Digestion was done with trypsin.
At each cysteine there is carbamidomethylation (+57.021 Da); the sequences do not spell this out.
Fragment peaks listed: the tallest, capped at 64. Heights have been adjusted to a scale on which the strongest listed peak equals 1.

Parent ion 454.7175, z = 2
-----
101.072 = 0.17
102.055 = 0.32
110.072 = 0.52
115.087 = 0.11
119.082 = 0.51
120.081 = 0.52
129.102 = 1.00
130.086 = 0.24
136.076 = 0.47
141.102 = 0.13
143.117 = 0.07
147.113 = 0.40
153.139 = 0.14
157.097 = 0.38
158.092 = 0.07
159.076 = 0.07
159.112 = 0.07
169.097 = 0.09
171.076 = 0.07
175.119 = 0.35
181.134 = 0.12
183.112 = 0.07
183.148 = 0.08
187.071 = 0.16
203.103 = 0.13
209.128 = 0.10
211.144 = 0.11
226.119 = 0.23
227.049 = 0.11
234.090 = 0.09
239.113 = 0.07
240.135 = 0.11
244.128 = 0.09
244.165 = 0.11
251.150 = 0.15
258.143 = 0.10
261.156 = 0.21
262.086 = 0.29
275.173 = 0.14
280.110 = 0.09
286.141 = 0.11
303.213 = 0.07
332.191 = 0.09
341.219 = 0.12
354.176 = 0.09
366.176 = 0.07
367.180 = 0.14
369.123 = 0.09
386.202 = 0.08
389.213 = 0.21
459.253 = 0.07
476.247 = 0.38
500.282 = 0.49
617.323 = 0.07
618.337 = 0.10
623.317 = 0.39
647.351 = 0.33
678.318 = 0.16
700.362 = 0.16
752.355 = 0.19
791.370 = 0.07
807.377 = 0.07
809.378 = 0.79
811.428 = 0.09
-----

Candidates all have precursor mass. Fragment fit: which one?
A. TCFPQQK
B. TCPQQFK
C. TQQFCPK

A
Ion matches (b and y): 6 for A, 4 for B and 3 for C.

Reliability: almost certain, 99%
Assigned peaks: imm. Q 101.072, imm. F 120.081, y1-H2O 129.102, y1-NH3 130.086, y1 147.113, a2 234.090, y2-NH3 258.143, b2 262.086, y2 275.173, int. PQQ 354.176, y3-NH3 386.202, y4 500.282, y5 647.351, y6 807.377